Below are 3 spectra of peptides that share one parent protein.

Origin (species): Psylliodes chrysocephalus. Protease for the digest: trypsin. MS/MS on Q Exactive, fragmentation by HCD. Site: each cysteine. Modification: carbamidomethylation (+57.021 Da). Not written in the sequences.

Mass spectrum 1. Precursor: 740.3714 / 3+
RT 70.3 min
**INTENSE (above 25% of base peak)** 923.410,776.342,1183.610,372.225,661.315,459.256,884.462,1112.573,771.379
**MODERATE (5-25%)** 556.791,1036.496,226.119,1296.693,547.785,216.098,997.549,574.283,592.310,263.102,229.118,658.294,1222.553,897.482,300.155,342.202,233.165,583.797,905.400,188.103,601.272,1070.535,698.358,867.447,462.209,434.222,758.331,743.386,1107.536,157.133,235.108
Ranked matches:
  NTTFHGILLDALFDSDSPQK - 99%
Ions assigned:
372.225: y3
459.256: y4
574.283: y5
661.315: y6
776.342: y7
923.410: y8
462.209: y8²⁺
1036.496: y9
1107.536: y10
1222.553: y11
216.098: b2
601.272: b5
658.294: b6
771.379: b7
884.462: b8
997.549: b9
1112.573: b10
556.791: b10²⁺
1183.610: b11
592.310: b11²⁺
1296.693: b12
758.331: y7-H2O
905.400: y8-H2O
434.222: b8-NH3²⁺
547.785: b10-H2O²⁺
583.797: b11-NH3²⁺
188.103: a2
743.386: a7
226.119: internal PQ
229.118: internal LD
235.108: internal FD-CO
263.102: internal FD
300.155: internal LDA
342.202: internal LLD

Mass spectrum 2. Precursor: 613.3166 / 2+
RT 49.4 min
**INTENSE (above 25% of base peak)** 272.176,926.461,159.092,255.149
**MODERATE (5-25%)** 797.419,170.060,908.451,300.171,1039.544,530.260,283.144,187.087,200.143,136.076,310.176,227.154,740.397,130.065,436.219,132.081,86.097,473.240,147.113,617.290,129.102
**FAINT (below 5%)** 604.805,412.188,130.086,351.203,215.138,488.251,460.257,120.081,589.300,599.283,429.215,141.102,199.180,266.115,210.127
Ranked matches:
  WIEGPLGYYK - 99%
Ions assigned:
147.113: y1
310.176: y2
473.240: y3
530.260: y4
740.397: y6
797.419: y7
926.461: y8
1039.544: y9
300.171: b2
429.215: b3
129.102: y1-H2O
130.086: y1-NH3
908.451: y8-H2O
272.176: a2
604.805: precursor-NH3²⁺
86.097: imm. L/I
136.076: imm. Y
159.092: imm. W

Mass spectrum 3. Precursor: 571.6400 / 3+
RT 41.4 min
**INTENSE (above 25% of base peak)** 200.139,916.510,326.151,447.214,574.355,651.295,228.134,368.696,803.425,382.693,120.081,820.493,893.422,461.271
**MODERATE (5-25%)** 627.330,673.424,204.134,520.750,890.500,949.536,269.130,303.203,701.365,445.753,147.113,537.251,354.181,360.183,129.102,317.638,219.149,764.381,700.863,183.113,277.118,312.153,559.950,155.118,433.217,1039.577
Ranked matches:
  RGHADNLEFVLSAVGK - 99%
Ions assigned:
147.113: y1
204.134: y2
303.203: y3
461.271: y5
574.355: y6
673.424: y7
820.493: y8
949.536: y9
537.251: b5
269.130: b5²⁺
651.295: b6
326.151: b6²⁺
764.381: b7
382.693: b7²⁺
893.422: b8
447.214: b8²⁺
520.750: b9²⁺
129.102: y1-H2O
317.638: b6-NH3²⁺
200.139: internal NL-CO
228.134: internal NL
277.118: internal EF
120.081: imm. F

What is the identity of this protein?
Fatty acid synthase (PSYICH_LOCUS15116, A0A9P0DBQ1).